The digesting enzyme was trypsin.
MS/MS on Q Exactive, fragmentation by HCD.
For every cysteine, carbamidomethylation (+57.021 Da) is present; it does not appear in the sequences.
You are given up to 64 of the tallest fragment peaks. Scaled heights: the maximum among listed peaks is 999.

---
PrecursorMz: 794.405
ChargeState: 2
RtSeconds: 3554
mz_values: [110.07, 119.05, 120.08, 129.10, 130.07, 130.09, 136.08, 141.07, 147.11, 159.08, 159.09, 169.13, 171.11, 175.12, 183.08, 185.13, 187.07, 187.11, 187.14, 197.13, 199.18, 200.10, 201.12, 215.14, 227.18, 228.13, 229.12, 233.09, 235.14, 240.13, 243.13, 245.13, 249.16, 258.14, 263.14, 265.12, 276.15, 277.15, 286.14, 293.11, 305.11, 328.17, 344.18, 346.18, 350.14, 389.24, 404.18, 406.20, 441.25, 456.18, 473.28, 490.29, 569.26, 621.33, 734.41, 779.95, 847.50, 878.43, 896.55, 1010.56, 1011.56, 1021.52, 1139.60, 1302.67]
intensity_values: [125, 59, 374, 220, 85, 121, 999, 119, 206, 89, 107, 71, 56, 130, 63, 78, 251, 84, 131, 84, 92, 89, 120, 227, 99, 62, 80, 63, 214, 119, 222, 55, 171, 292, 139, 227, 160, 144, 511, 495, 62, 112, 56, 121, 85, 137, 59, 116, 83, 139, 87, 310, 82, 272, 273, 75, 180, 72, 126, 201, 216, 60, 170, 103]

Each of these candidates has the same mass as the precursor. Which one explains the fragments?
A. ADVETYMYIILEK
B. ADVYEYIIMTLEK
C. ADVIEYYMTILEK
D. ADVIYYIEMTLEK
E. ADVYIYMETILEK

Which one? B, ADVYEYIIMTLEK. A count of matched b and y ions gives 6 for A, 12 for B, 7 for C, 8 for D and 7 for E.

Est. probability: 99%
Marked peaks:
129.10,y1-H2O
130.09,y1-NH3
136.08,Y immonium
147.11,y1
159.08,a2
187.07,b2
187.14,internal TL-CO
197.13,internal TL-H2O
199.18,internal II-CO
215.14,internal TL
227.18,internal II
233.09,internal MT
235.14,internal VY-CO
243.13,internal LE
245.13,internal IM
249.16,internal YI-CO
258.14,a3
263.14,internal VY
265.12,internal YE-CO
276.15,y2
277.15,internal YI
286.14,b3
293.11,internal YE
328.17,internal IMT-H2O
344.18,internal TLE
346.18,internal IMT
389.24,y3
406.20,internal EYI
456.18,internal YEY
490.29,y4
569.26,internal YEYI
621.33,y5
734.41,y6
847.50,y7
1010.56,y8
1011.56,y8 M+1
1139.60,y9
1302.67,y10